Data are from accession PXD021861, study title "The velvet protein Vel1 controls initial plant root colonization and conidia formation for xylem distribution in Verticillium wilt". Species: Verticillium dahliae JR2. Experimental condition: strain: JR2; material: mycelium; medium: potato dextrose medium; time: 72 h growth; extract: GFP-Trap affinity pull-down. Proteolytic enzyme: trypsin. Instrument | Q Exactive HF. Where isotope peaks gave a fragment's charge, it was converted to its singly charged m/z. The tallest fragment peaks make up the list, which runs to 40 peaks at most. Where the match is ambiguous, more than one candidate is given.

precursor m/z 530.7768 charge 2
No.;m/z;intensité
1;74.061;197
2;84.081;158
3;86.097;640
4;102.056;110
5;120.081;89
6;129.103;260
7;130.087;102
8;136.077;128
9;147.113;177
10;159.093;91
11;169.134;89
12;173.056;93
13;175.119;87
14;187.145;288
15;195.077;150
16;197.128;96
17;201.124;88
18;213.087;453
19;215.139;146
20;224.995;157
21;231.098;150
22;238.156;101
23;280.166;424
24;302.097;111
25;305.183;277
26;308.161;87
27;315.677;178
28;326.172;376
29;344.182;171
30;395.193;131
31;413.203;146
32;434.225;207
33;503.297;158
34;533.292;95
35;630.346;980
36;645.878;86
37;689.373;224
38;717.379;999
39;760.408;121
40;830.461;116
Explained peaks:
y1 +K	147.113
y3 +SA	305.183
y4 +E	434.225
y5 +V	533.292
y6 +P	630.346
y6 2+	315.677
y7 +S	717.379
y8 +L	830.461
b2 +(+42.01)-ST	231.098
b3 +L	344.182
y1-H2O	129.103
y1-NH3	130.087
y2-NH3	201.124
b2-H2O	213.087
b3-H2O	326.172
b4-H2O	413.203
a1	102.056
PV-CO internal	169.134
TL-CO internal	187.145
PV internal	197.128
TL internal	215.139
immonium T	74.061
immonium K-NH3	84.081
immonium L/I	86.097
Possible peptides: {"(+42.01)-STLSPVESAK": "probable"}
Measured neutral mass: 1059.539 Da